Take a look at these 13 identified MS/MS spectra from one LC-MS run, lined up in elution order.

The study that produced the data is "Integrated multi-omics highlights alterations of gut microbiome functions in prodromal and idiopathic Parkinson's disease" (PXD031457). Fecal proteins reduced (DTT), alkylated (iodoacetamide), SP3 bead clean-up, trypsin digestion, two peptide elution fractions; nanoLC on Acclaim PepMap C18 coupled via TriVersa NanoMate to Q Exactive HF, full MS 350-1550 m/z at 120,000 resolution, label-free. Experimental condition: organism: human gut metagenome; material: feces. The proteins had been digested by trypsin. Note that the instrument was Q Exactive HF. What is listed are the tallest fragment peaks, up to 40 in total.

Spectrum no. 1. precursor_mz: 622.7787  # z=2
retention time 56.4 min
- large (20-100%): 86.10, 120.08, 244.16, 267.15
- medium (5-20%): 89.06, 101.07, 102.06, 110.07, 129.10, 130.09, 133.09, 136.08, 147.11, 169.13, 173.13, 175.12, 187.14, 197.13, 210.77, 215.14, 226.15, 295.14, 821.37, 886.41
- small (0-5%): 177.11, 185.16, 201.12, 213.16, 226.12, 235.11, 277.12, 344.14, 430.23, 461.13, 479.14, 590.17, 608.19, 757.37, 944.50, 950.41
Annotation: y1 +K = 147.11, y2 +P = 244.16, y7 = 821.37, y8 +E = 950.41, b2 +FF = 295.14, y1-H2O = 129.10, y1-NH3 = 130.09, y2-H2O = 226.15, y7-CH4SO = 757.37, y8-CH4SO = 886.41, a2 = 267.15, int(VP-CO) = 169.13, int(VP) = 197.13, int(FE) = 277.12, int(DEV) = 344.14, int(ESM(+15.99)D) = 479.14, imm E = 102.06, imm F = 120.08
Ranked matches: {"FFESM(+15.99)DEVPK": "strong"}
Elemental formula: C56H81N11O19S
Calculated mass: 1243.5431 Da
Residues the ladder does not order: S4-V8

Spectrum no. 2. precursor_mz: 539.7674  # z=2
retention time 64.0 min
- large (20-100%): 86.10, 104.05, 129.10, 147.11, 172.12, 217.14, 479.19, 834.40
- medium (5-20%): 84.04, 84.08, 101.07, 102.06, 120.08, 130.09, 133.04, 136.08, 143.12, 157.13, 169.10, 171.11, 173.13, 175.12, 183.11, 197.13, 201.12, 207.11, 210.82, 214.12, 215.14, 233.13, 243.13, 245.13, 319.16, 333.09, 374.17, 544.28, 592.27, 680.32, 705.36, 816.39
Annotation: y1 +K = 147.11, y3 +GD = 319.16, y4 +C(+57.02) = 479.19, y5 +I = 592.27, y6 +I = 705.36, y7 +E = 834.40, b2 +MI = 245.13, b3 +E = 374.17, y1-H2O = 129.10, y1-NH3 = 130.09, y7-H2O = 816.39, a2 = 217.14, int(IE-CO) = 215.14, int(IE) = 243.13, int(C(+57.02)GD) = 333.09, imm E-H2O = 84.04, imm K-NH3 = 84.08, imm L/I = 86.10, imm E = 102.06, imm M = 104.05, imm C(cam) = 133.04
Ranked matches: {"MIEIIC(+57.02)GDK": "very strong"}
Elemental formula: C45H79N11O15S2
Calculated mass: 1077.5199 Da
Residues the ladder does not order: M1-I2, G7-D8

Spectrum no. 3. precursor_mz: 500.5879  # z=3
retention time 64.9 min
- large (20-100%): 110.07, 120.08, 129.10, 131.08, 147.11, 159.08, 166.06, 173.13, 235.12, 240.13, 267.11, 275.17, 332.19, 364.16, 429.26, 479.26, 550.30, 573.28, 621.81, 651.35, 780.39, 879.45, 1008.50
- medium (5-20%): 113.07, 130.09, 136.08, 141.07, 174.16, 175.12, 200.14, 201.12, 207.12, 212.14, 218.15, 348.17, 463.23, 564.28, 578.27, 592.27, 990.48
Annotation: y1 +K = 147.11, y2 +A = 218.15, y3 +G = 275.17, y4 +G = 332.19, y5 +F = 479.26, y5^2 = 240.13, y6 +A = 550.30, y7 +T = 651.35, y8 +E = 780.39, y9 +V = 879.45, y10 +E = 1008.50, y11^2 +H = 573.28, y12^2 +P = 621.81, b2 +GT = 159.08, y1-H2O = 129.10, y1-NH3 = 130.09, y2-H2O = 200.14, y2-NH3 = 201.12, y10-H2O = 990.48, y11-H2O^2 = 564.28, b2-H2O = 141.07, a2 = 131.08, int(PH-CO) = 207.12, int(PH) = 235.12, int(HE) = 267.11, int(PHE) = 364.16, int(VPHE) = 463.23, int(PHEVE) = 592.27, imm H = 110.07, imm F = 120.08
Ranked matches: {"GTVPHEVETAFGGAK": "very strong"}
Elemental formula: C66H102N18O22
Calculated mass: 1498.7416 Da
Residues the ladder does not order: G1-T2

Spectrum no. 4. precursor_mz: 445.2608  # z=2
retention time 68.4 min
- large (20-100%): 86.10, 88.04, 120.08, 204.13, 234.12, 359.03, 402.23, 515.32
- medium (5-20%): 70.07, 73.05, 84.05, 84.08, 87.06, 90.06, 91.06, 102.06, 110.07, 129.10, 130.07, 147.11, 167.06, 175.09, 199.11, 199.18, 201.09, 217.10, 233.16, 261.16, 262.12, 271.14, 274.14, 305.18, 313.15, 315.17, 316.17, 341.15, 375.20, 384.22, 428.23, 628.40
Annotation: y1 +K = 147.11, y2 +G = 204.13, y3 +T = 305.18, y4 +P = 402.23, y5 +I = 515.32, y6 +L = 628.40, b2 +NF = 262.12, b3 +L = 375.20, y1-H2O = 129.10, y4-H2O = 384.22, a1 = 87.06, a2 = 234.12, int(PT) = 199.11, int(FL-CO) = 233.16, int(FL) = 261.16, imm P = 70.07, imm K-NH3 = 84.08, imm L/I = 86.10, imm F = 120.08
Ranked matches: {"NFLIPTGK": "very strong"}
Elemental formula: C42H68N10O11
Calculated mass: 888.5069 Da
Residues the ladder does not order: N1-F2

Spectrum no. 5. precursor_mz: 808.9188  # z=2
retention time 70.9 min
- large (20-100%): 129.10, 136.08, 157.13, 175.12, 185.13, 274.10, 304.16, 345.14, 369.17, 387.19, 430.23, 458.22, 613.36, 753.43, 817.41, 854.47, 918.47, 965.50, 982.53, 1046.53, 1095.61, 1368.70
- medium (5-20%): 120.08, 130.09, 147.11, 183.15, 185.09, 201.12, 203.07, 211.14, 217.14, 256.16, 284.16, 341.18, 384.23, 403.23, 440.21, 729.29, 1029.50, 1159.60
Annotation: y1 +R = 175.12, y2 +E = 304.16, y3 +V = 403.23, y5 +PL = 613.36, y7 +GM(+15.99) = 817.41, y8 +T = 918.47, y9 +Q = 1046.53, b2 +AI = 185.13, b4 +SD = 387.19, b5 +A = 458.22, y7-CH4SO = 753.43, y8-CH4SO = 854.47, y9-CH4SO = 982.53, y9-NH3 = 1029.50, y10-CH4SO = 1095.61, y13-CH4SO = 1368.70, b4-H2O = 369.17, b5-H2O = 440.21, a2 = 157.13, a5 = 430.23, int(PL-CO) = 183.15, int(IS) = 201.12, int(SD) = 203.07, int(PL) = 211.14, int(SDA) = 274.10
Ranked matches: {"AISDAIQTGM(+15.99)PLVER": "very strong"}
Elemental formula: C68H117N19O24S
Calculated mass: 1615.8240 Da
Residues the ladder does not order: A1-I2, S3-D4, G9-M10, P11-L12

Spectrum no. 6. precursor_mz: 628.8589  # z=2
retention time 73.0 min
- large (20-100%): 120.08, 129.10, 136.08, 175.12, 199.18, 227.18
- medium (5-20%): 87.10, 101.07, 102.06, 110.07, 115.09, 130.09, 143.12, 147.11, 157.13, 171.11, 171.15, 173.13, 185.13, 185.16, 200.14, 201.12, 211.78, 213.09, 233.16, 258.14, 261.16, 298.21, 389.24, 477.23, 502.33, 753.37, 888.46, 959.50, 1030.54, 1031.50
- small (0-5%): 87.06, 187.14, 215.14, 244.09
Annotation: y1 +K = 147.11, y3 +LE = 389.24, y4 +I = 502.33, y8 = 888.46, y9 +A = 959.50, y10 +A = 1030.54, b2 +IL = 227.18, b3 +A = 298.21, y1-H2O = 129.10, y1-NH3 = 130.09, y2-H2O = 258.14, a2 = 199.18, int(AGD) = 244.09, imm E = 102.06
Ranked matches: {"ILAAGDDVILEK": "very strong"}
Elemental formula: C56H97N13O19
Calculated mass: 1255.7024 Da
Residues the ladder does not order: G5-V8, L10-E11

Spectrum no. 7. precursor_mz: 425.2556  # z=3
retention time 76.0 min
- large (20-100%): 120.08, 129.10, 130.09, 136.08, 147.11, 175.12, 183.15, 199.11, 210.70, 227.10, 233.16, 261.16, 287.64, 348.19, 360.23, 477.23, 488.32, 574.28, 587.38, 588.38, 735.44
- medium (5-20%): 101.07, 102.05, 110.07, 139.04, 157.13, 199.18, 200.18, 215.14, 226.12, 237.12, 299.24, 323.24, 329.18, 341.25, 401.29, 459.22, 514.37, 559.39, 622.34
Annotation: y1 +K = 147.11, y2 +N = 261.16, y3 +S = 348.19, y4 +E = 477.23, y5 +P = 574.28, y5^2 = 287.64, b3 +KVL = 341.25, b4 +F = 488.32, b5 +V = 587.38, y1-H2O = 129.10, y1-NH3 = 130.09, y4-H2O = 459.22, b3-H2O = 323.24, a2 = 200.18, a5 = 559.39, int(PE-CO) = 199.11, int(PE) = 227.10, int(VLF) = 360.23, imm E = 102.05, imm F = 120.08, b5 isotope = 588.38
Ranked matches: {"KVLFVLPESNK": "very strong"}
Elemental formula: C60H100N14O16
Calculated mass: 1272.7442 Da
Residues the ladder does not order: K1-L3

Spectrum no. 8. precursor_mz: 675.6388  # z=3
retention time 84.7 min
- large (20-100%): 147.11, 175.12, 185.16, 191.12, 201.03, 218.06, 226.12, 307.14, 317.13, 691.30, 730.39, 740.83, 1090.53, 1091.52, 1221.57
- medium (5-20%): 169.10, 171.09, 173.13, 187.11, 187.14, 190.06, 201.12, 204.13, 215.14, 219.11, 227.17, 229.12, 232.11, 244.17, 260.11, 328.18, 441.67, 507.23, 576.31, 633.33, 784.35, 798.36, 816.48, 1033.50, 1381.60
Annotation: y1 +K = 147.11, y2 +C(+57.02) = 307.14, y9 = 1033.50, y10 +G = 1090.53, y11 +M = 1221.57, y12 +C(+57.02) = 1381.60, y12^2 = 691.30, y13^2 +V = 740.83, y14^2 +D = 798.36, b2 +GC(+57.02) = 218.06, b3 +V = 317.13, a2 = 190.06, int(LD-CO) = 201.12, int(IL) = 227.17, int(LD) = 229.12, int(C(+57.02)V-CO) = 232.11, int(C(+57.02)V) = 260.11, int(VLD) = 328.18, y10 isotope = 1091.52
Ranked matches: {"GC(+57.02)VLDVC(+57.02)MGGGDRDILC(+57.02)K": "very strong"}
Elemental formula: C80H137N25O28S4
Calculated mass: 2023.8948 Da
Residues the ladder does not order: G1-C2, G10-L16

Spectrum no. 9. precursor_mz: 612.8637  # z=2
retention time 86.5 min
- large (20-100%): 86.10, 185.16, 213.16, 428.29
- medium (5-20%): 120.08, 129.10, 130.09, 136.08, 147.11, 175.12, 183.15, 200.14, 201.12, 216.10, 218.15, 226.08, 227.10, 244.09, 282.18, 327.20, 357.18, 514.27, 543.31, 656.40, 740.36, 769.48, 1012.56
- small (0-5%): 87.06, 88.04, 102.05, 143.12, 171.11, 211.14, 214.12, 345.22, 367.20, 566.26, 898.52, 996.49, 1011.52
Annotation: y1 +K = 147.11, y2 +A = 218.15, y4 +PI = 428.29, y5 +D = 543.31, y6 +L = 656.40, y7 +L = 769.48, y8 +E = 898.52, y9 +N = 1012.56, b2 +LV = 213.16, b3 +N = 327.20, y1-H2O = 129.10, y1-NH3 = 130.09, y2-H2O = 200.14, y2-NH3 = 201.12, a2 = 185.16, int(PI-CO) = 183.15, int(PI) = 211.14, int(VN) = 214.12, int(NE-CO) = 216.10, int(NE-H2O) = 226.08, int(NE) = 244.09, int(PIA) = 282.18, int(NEL) = 357.18, imm L/I = 86.10, imm N = 87.06, imm D = 88.04, imm E = 102.05
Ranked matches: {"LVNELLDPIAK": "very strong"}
Elemental formula: C56H97N13O17
Calculated mass: 1223.7125 Da
Residues the ladder does not order: L1-V2, P8-I9

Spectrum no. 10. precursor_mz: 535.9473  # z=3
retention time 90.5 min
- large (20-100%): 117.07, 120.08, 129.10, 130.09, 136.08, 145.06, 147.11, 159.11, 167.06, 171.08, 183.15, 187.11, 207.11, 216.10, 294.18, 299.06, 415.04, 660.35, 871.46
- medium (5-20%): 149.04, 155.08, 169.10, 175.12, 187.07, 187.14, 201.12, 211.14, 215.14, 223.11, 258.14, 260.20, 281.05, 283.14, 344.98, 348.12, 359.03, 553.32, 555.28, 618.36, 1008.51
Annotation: y1 +K = 147.11, y2 +F = 294.18, y7 = 871.46, y8 +H = 1008.51, y9^2 +T = 555.28, y11^2 +PI = 660.35, b2 +SG = 145.06, b3 +A = 216.10, y1-H2O = 129.10, y1-NH3 = 130.09, a2 = 117.07, int(AP) = 169.10, int(PI-CO) = 183.15, int(IT-CO) = 187.14, int(PI) = 211.14, int(IT) = 215.14, imm F = 120.08
Ranked matches: {"SGAAPITHFDTTLFK": "very strong"}
Elemental formula: C74H112N18O22
Calculated mass: 1604.8199 Da
Residues the ladder does not order: S1-G2, P5-I6, F9-L13

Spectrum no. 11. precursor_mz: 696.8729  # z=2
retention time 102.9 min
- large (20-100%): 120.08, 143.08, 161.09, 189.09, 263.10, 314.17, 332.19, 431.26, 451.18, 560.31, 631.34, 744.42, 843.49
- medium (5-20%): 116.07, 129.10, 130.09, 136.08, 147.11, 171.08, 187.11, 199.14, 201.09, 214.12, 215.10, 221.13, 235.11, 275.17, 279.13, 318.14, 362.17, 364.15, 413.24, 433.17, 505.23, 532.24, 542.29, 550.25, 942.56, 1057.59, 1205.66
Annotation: y1 +K = 147.11, y3 +GA = 275.17, y4 +G = 332.19, y5 +V = 431.26, y6 +E = 560.31, y7 +A = 631.34, y8 +L = 744.42, y9 +V = 843.49, y10 +V = 942.56, y11 +D = 1057.59, b2 +ST = 189.09, b4 +FD = 451.18, b5 +V = 550.25, y1-H2O = 129.10, y1-NH3 = 130.09, y6-H2O = 542.29, y9-H2O^2 = 413.24, b2-H2O = 171.08, b3-H2O = 318.14, b4-H2O = 433.17, b5-H2O = 532.24, a2 = 161.09, int(DV-CO) = 187.11, int(VV) = 199.14, int(AE) = 201.09, int(VGG) = 214.12, int(DV) = 215.10, int(FD-CO) = 235.11, int(FD) = 263.10, int(DVV) = 314.17, int(FDV) = 362.17, int(TFD) = 364.15, imm F = 120.08
Ranked matches: {"STFDVVLAEVGGAK": "very strong"}
Elemental formula: C62H101N15O21
Calculated mass: 1391.7296 Da
Residues the ladder does not order: S1-T2, G12-A13

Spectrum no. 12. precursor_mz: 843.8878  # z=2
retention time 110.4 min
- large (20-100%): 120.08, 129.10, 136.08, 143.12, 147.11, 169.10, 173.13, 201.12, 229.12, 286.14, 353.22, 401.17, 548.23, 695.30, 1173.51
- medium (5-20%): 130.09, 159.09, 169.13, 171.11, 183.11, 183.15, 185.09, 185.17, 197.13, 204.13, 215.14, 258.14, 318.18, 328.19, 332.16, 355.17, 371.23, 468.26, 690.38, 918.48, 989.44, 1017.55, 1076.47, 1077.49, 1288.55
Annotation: y1 +K = 147.11, y2 +G = 204.13, y3 +N = 318.18, y5 +DD = 548.23, y6 +F = 695.30, y8 +FF = 989.44, y9 +S = 1076.47, y10 +P = 1173.51, y11 +D = 1288.55, b2 +ID = 229.12, b3 +G = 286.14, y1-H2O = 129.10, y1-NH3 = 130.09, a2 = 201.12, a3 = 258.14, int(GI-CO) = 143.12, int(GI) = 171.11, int(PS) = 185.09, int(PSF) = 332.16, int(DGID) = 401.17, imm F = 120.08, y9 isotope = 1077.49
Ranked matches: {"IDGIDPSFFFDDNGK": "very strong"}
Elemental formula: C77H107N17O26
Calculated mass: 1685.7573 Da
Residues the ladder does not order: I1-D2

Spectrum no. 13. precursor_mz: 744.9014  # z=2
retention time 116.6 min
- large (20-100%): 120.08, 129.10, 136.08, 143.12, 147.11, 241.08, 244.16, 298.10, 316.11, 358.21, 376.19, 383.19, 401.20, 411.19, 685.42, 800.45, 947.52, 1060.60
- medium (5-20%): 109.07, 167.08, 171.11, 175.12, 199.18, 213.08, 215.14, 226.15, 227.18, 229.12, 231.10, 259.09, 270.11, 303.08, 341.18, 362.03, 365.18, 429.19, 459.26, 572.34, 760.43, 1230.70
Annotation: y1 +K = 147.11, y2 +P = 244.16, y3 +N = 358.21, y4 +T = 459.26, y5 +L = 572.34, y6 +L = 685.42, y7 +D = 800.45, y8 +F = 947.52, y9 +I = 1060.60, y11 +GI = 1230.70, b2 +EE = 259.09, b3 +G = 316.11, b4 +I = 429.19, y1-H2O = 129.10, y2-H2O = 226.15, y3-NH3 = 341.18, b2-H2O = 241.08, b3-H2O = 298.10, b4-H2O = 411.19, a2 = 231.10, a4 = 401.20, int(GI-CO) = 143.12, int(GI) = 171.11, int(II-CO) = 199.18, int(LT) = 215.14, int(II) = 227.18, int(DL) = 229.12, int(IFD) = 376.19, imm F = 120.08
Ranked matches: {"EEGIIFDLLTNPK": "very strong"}
Elemental formula: C68H109N15O22
Calculated mass: 1487.7872 Da
Residues the ladder does not order: none